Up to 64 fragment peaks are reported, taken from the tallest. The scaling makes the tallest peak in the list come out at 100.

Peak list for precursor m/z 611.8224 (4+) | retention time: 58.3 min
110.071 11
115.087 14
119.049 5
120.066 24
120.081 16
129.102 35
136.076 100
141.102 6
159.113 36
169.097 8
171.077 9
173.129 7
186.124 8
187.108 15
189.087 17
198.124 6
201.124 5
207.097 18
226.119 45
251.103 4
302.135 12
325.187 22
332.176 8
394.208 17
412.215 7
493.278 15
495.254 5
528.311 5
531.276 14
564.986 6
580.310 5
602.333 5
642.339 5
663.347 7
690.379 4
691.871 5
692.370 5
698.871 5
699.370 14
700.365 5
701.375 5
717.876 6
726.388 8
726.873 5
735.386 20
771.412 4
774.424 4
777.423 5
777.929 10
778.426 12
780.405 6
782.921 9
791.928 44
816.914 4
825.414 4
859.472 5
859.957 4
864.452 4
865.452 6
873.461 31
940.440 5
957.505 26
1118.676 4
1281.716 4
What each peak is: y1 120.07, Imm-F 120.08, Imm-Y 136.08, a2 159.11, b2-H2O 169.10, int SI-CO 173.13, int GK 186.12, b2 187.11, y2-H2O 189.09, int PQ-CO 198.12, int SI 201.12, y2 207.10, int PQ 226.12, b3 302.14, int PQV 325.19, int PAPQ 394.21, int PAPQV 493.28, y5 531.28, int PAPQVS 580.31, b12++ 691.87, b12++ isotope 692.37, y7 699.37, b13-H2O++ 726.39, b13-NH3++ 726.87, b13++ 735.39, b14-H2O++ 782.92, b14++ 791.93, b15-H2O++ 864.45, b15++ 873.46, b17++ 957.51
Possible identities:
- SVDYGKKSKLEFSIYPAPQVST - very likely, 90%
Calculated mass: 2443.2635 Da
Error: -1.2 ppm
Cleavages seen: 9 of 21
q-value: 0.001
Neutral mass: 2443.260 Da
Order not fixed by the main ion series: S1-V2, Y4-F12, P16-A17, P18-V20

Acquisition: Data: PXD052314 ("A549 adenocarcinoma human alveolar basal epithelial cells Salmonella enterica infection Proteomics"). The study covers Escherichia coli and Homo sapiens. Sample conditions: strain: A549; material: cells. Prep note: protease digestion skipped. Acquired on Orbitrap Exploris 480 with HCD.